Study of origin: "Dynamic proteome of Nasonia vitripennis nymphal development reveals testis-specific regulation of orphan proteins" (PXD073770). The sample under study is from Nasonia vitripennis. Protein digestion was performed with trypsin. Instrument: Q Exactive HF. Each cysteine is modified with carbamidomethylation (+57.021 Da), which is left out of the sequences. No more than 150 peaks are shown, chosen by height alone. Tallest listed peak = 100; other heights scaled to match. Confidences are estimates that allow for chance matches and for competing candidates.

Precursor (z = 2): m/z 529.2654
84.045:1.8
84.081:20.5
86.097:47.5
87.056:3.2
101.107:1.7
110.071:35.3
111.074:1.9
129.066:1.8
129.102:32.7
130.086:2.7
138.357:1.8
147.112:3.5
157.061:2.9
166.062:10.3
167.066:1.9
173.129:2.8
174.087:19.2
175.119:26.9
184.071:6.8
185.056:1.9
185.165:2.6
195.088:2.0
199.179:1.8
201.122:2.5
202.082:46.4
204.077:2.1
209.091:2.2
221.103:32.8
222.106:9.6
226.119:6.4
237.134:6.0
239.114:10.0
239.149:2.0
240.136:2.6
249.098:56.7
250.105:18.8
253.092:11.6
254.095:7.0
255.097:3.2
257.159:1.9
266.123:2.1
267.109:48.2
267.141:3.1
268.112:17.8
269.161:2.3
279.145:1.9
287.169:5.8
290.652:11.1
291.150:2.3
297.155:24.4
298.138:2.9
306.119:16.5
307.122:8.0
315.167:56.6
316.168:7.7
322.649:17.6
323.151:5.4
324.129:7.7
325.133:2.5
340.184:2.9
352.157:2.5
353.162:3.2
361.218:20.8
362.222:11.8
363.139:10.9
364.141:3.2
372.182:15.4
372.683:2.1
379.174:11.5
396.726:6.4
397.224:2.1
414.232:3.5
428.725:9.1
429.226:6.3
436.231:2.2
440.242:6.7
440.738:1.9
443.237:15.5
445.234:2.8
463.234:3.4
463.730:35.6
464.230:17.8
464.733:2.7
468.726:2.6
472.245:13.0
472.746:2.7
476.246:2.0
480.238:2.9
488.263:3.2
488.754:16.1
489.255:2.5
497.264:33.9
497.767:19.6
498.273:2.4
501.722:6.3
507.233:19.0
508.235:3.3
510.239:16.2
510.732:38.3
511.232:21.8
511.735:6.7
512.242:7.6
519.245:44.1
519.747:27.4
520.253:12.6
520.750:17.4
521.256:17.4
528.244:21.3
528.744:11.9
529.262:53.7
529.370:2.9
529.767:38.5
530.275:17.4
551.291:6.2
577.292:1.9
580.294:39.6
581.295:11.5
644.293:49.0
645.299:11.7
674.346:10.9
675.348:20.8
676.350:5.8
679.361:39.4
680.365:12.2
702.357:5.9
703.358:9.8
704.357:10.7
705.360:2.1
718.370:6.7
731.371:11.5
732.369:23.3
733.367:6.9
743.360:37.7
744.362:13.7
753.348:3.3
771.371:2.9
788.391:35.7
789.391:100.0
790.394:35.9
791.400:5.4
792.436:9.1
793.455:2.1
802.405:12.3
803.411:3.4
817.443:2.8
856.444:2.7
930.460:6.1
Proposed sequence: NSIVHQGM[Oxidation]R, 0.99
Formula: C42H72N16O14S; Calculated mass: 1056.5135 Da; Mass error: +2.6 ppm; Share of listed intensity explained: 46%; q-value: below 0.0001
Marked peaks:
175.119,y1 +R
379.174,y3 +GM[Oxidation]
507.233,y4 +Q
644.293,y5 +H
322.649,y5^2
743.360,y6 +V
372.182,y6^2
856.444,y7 +I
428.725,y7^2
472.245,y8^2 +S
202.082,b2 +NS
315.167,b3 +I
414.232,b4 +V
551.291,b5 +H
340.184,b6^2 +Q
443.237,y4-64
580.294,y5-64
290.652,y5-64^2
679.361,y6-64
396.726,y7-64^2
440.242,y8-64^2
463.234,y8-18^2
463.730,y8-17^2
184.071,b2-18
185.056,b2-17
297.155,b3-18
298.138,b3-17
267.141,b5-18^2
718.370,b7-18
87.056,a1
174.087,a2
287.169,a3
497.264,parent-64^2
529.262,parent^2
84.045,immonium Q-17
86.097,immonium L/I
110.071,immonium H
111.074,immonium H+i
291.150,y5-64^2+i
316.168,b3+i
323.151,y5^2+i
372.683,y6^2+i
397.224,y7-64^2+i
429.226,y7^2+i
464.230,y8-17^2+i
464.733,y8-17^2+2i
472.746,y8^2+i
497.767,parent-64^2+i
498.273,parent-64^2+2i
508.235,y4+i
529.767,parent^2+i
581.295,y5-64+i
645.299,y5+i
680.365,y6-64+i
744.362,y6+i
Likely interfering peptide: EHGGPTDSVR (2+), giving b2 267.109, b3 324.129, y3 361.218, y4 476.246, y5 577.292, y6 674.346, y7 731.371, y8 788.391